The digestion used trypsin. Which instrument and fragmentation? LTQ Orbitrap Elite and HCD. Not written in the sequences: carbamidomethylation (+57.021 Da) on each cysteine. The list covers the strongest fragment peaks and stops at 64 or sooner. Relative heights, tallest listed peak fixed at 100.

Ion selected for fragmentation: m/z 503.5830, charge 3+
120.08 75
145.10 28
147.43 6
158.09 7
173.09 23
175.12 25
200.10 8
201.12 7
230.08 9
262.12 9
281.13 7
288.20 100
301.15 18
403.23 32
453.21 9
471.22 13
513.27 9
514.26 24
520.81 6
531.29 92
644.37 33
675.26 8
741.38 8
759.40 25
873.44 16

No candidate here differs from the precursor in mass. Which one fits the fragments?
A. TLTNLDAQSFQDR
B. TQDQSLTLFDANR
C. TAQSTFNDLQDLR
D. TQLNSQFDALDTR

Selected: C, TAQSTFNDLQDLR. In terms of matched b and y ions, the counts are 1 for A, 1 for B, 9 for C and 1 for D.

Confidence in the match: 99%
Fragment assignments:
175.12 y1
288.20 y2
403.23 y3
531.29 y4
644.37 y5
759.40 y6
873.44 y7
173.09 b2
301.15 b3
158.09 y1-NH3
514.26 y4-NH3
741.38 y6-H2O
471.22 b5-H2O
145.10 a2
200.10 internal-AQ
230.08 internal-ND
262.12 internal-FN
120.08 immonium F